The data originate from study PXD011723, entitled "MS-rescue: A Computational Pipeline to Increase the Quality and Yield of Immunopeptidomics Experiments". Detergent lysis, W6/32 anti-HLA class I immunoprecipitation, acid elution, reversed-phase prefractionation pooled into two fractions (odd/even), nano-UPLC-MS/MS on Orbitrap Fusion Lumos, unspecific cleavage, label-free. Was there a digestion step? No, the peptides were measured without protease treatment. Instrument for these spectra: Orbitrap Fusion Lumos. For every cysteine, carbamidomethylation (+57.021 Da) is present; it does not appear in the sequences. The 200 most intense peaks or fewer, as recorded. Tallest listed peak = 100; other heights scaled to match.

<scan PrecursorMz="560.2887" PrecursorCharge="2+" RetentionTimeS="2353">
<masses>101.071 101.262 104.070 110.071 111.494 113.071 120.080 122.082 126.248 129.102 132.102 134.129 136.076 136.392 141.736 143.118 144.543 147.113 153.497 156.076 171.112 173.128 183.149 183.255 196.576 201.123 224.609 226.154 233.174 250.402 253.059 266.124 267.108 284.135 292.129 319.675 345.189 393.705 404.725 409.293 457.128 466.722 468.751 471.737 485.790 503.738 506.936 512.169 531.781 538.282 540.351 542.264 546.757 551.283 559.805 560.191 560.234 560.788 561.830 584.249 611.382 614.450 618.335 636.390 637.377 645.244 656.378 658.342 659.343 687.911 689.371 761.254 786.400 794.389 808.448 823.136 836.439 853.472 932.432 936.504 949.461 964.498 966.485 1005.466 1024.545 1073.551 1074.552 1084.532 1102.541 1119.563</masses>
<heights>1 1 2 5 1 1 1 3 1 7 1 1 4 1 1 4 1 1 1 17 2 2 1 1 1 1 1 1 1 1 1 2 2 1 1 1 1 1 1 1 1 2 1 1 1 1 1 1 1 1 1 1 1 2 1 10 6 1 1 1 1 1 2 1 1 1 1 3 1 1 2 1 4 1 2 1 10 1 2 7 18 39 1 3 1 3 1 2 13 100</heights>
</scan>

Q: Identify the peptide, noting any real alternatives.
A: GLYQRAFQH - very strong

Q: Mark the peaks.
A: 156.076 y1 +H, 284.135 y2 +Q, 658.342 y5 +RAF, 786.400 y6 +Q, 393.705 y6(2+), 949.461 y7 +Y, 531.781 y8(2+) +L, 171.112 b2 +GL, 618.335 b5 +YQR, 689.371 b6 +A, 345.189 b6(2+), 836.439 b7 +F, 964.498 b8 +Q, 266.124 y2-18, 267.108 y2-17, 932.432 y7-17, 466.722 y7-17(2+), 143.118 a2, 808.448 a7, 936.504 a8, 551.283 precursor-18(2+), 1119.563 precursor, 292.129 YQ internal, 101.071 imm. Q, 110.071 imm. H, 120.080 imm. F, 136.076 imm. Y, 659.343 y5+i